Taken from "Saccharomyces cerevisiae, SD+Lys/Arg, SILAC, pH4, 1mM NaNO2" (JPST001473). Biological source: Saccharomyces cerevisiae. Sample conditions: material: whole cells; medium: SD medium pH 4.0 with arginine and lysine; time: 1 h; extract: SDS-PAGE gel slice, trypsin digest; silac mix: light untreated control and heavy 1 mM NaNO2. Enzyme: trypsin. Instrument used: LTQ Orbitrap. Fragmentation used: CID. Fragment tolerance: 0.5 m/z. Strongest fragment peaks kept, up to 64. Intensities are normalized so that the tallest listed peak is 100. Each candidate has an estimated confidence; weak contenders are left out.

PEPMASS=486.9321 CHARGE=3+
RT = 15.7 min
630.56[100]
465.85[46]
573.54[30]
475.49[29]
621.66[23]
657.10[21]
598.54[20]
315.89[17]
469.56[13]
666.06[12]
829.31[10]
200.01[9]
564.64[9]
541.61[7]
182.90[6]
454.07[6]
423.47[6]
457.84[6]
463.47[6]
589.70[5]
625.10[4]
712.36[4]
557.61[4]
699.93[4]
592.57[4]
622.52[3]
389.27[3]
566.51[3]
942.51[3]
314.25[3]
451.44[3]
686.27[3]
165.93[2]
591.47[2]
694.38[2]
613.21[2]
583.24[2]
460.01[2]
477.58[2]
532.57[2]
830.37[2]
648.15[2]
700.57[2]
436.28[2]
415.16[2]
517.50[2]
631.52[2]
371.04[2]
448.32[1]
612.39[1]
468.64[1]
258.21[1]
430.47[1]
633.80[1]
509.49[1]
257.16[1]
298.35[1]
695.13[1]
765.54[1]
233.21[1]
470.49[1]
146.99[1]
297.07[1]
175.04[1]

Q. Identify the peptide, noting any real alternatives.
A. AQNPM[Oxidation]RDLKIEK - 0.98

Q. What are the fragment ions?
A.
y3: 389.27
y5++: 315.89
y7++: 451.44
y9++: 573.54
y11++: 694.38
b2: 200.01
b3: 314.25
b7: 829.31
b8: 942.51
b10++: 592.57
b11++: 657.10
y9-H2O++ or y9-NH3++: 564.64
y10-H2O++ or y10-NH3++: 621.66
y10++ or y5: 630.56
b7 iso1: 830.37

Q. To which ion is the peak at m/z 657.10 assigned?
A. At m/z 657.10: b11++, corresponding to the first 11 residues (AQNPMRDLKIE), charge 2+.

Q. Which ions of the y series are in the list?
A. y3, y5, y7, y9 and y11.

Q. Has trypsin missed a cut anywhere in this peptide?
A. Yes: after R6 and K9 (2 in all).

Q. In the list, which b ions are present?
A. b2, b3, b7, b8, b10 and b11.